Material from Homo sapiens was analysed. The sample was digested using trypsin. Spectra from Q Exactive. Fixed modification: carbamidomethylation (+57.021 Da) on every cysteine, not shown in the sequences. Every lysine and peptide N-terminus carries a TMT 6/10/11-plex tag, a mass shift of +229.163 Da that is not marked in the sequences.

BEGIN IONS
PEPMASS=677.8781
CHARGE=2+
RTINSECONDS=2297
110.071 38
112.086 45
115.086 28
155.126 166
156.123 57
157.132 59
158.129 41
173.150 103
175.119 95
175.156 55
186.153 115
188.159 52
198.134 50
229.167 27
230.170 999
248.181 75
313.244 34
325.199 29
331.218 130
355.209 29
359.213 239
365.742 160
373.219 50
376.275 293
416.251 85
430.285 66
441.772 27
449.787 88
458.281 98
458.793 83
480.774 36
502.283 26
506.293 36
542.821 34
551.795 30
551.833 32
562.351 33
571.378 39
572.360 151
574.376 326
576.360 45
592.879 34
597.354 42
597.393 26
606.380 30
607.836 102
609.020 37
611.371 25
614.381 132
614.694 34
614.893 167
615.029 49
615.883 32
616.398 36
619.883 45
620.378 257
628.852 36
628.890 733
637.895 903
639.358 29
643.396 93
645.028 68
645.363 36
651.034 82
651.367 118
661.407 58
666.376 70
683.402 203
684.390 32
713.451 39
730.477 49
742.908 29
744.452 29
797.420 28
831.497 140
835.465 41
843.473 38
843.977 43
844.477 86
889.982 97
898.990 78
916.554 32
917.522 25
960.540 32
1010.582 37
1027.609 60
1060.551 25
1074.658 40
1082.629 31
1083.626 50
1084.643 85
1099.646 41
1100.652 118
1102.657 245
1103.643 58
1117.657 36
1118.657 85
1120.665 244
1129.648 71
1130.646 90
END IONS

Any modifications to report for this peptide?
Yes. Mods: phosphorylation on S4.

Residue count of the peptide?
The peptide is 7 residues long.

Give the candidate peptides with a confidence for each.
EVRS[+79.9663]PTK 90%

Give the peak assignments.
mz,ion
230.170,cleaved tag
628.890,p-H3PO4++
574.376,y3+
376.275,y1+
359.213,b1+
683.402,b4-H3PO4+
614.381,b3+
331.218,a1+
458.281,b2+
643.396,y4-H3PO4+
449.787,y6-H3PO4++
430.285,a2+
112.086,Imm-R-NH3
597.354,b3-NH3+